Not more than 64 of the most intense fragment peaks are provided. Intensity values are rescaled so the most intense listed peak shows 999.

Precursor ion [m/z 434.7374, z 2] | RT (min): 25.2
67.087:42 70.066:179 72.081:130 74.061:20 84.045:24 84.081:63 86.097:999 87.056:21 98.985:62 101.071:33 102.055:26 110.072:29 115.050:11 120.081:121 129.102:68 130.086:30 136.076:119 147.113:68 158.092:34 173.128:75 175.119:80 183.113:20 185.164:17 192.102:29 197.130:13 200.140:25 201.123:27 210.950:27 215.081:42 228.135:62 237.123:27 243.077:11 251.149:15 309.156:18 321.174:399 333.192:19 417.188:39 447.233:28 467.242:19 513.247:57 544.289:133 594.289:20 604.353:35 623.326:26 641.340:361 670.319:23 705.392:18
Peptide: GGLPPNWK (99%)
PTMs: none
Formula: C41H61N11O10
Share of listed intensity explained: 66%
Cleavages seen: 6 of 7
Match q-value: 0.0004
Organism: Nezara viridula
Measured neutral mass: 867.460 Da
Order taken from the database: none
Matched peaks:
86.097,Imm-L/I
321.174,y5 2+
641.340,y5
70.066,Imm-P
544.289,y4
147.113,y1
129.102,y1-H2O
84.081,Imm-K-NH3
228.135,b3
130.086,y1-NH3
447.233,y3
200.140,a3
87.056,a2
333.192,y2
309.156,internal-PPN
115.050,b2

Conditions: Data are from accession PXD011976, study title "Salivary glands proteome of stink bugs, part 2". The biological source of the sample is Nezara viridula. The sample: material: salivary glands; sex and stage: mature female; extract: soluble protein extract, trypsin digest. Proteins were subjected to digestion with trypsin. For these measurements the instrument was Q Exactive Plus.